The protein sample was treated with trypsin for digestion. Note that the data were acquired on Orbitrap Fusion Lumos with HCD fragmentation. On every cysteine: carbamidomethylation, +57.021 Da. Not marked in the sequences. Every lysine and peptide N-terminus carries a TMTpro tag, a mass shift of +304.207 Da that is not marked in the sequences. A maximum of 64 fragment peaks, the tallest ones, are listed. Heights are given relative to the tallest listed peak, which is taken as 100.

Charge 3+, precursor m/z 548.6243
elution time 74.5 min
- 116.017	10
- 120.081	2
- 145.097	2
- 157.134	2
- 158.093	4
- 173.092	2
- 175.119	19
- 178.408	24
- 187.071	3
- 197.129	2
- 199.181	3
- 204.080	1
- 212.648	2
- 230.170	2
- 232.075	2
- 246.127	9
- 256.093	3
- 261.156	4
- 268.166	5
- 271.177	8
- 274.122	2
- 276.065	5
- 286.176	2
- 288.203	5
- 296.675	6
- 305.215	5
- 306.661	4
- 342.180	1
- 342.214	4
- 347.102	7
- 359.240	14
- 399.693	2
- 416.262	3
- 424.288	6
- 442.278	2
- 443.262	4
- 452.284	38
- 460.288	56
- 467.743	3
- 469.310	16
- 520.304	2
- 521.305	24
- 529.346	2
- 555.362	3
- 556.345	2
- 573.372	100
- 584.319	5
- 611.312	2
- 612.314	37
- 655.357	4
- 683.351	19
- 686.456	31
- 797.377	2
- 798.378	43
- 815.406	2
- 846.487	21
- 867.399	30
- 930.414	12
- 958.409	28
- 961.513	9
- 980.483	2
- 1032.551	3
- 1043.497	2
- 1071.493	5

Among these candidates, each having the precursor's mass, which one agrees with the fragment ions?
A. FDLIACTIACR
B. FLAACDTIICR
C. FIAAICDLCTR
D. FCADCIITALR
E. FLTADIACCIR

D, i.e. FCADCIITALR. Ion types: b and y; matched: 2 for A, 2 for B, 2 for C, 15 for D and 3 for E.

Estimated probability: 0.99
Fragment assignments:
  120.081 imm. F
  145.097 int(TA-CO)
  158.093 y(1)-NH3
  173.092 int(TA)
  175.119 y(1)
  187.071 int(AD)
  204.080 int(CA-CO)
  232.075 int(CA)
  246.127 int(CI-CO)
  268.166 int(ITA-H2O)
  271.177 y(2)-NH3
  274.122 int(CI)
  276.065 int(DC)
  286.176 int(ITA)
  288.203 y(2)
  305.215 intact tag
  342.214 y(3)-NH3
  347.102 int(CAD)
  359.240 y(3)
  424.288 a(1)
  442.278 y(4)-H2O
  443.262 y(4)-NH3
  452.284 b(1)
  460.288 y(4)
  555.362 y(5)-H2O
  556.345 y(5)-NH3
  573.372 y(5)
  584.319 a(2)
  612.314 b(2)
  655.357 a(3)
  683.351 b(3)
  686.456 y(6)
  798.378 b(4)
  846.487 y(7)
  930.414 a(5)
  958.409 b(5)
  961.513 y(8)
  1032.551 y(9)
  1043.497 a(6)
  1071.493 b(6)